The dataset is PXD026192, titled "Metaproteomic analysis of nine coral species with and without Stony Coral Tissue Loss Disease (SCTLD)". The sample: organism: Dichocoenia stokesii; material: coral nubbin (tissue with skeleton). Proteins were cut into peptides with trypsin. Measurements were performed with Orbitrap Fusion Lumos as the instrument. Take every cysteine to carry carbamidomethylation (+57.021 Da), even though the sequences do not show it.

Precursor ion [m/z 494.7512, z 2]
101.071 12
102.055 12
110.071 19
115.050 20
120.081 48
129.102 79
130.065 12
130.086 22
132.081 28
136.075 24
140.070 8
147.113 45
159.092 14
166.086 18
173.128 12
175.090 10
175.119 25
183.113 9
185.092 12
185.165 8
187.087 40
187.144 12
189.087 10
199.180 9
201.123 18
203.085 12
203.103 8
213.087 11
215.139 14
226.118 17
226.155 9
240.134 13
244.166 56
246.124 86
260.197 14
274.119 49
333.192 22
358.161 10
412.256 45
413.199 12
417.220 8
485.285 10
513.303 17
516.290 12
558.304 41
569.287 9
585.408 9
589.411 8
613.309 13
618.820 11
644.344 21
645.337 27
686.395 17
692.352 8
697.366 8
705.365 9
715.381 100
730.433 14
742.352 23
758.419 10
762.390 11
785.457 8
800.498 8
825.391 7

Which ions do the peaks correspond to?
| m/z | ion |
|---|---|
| 147.11 | y1 +K |
| 244.17 | y2 +P |
| 412.26 | y4 +PA |
| 513.30 | y5 +T |
| 644.34 | y6 +M |
| 715.38 | y7 +A |
| 274.12 | b2 +SW |
| 129.10 | y1-H2O |
| 130.09 | y1-NH3 |
| 226.16 | y2-H2O |
| 697.37 | y7-H2O |
| 246.12 | a2 |
| 159.09 | W immonium |

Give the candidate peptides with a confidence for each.
SWAMTPAPK (0.99)

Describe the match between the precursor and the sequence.
A theoretical m/z of 494.7497 puts the error at +3.1 ppm.

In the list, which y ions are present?
y1, y2, y4, y5, y6 and y7.

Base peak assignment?
At m/z 715.381 the ion is y7, which denotes the last 7 residues (AMTPAPK), charge 1+.

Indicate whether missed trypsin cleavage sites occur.
Missed cleavages: none.